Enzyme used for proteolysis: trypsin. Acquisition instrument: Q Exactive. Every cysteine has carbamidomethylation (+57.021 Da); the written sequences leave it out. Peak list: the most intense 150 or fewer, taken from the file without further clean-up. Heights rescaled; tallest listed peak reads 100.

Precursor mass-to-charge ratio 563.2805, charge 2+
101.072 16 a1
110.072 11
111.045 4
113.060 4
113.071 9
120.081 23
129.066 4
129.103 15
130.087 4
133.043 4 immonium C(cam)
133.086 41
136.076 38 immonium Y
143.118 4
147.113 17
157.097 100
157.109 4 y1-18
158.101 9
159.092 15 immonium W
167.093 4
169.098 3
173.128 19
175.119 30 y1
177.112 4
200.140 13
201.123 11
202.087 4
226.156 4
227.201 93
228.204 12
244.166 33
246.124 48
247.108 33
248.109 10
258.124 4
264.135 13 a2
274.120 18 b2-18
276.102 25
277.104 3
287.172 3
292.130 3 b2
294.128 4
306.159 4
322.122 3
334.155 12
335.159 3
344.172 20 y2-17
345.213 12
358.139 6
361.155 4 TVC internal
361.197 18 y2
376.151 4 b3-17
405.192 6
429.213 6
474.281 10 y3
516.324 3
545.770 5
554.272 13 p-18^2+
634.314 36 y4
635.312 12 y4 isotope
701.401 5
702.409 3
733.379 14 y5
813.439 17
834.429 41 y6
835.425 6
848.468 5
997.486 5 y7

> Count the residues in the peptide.
Residue count: 8.

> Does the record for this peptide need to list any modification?
No modification to report.

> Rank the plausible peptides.
QYTVCIWR
Confidence: high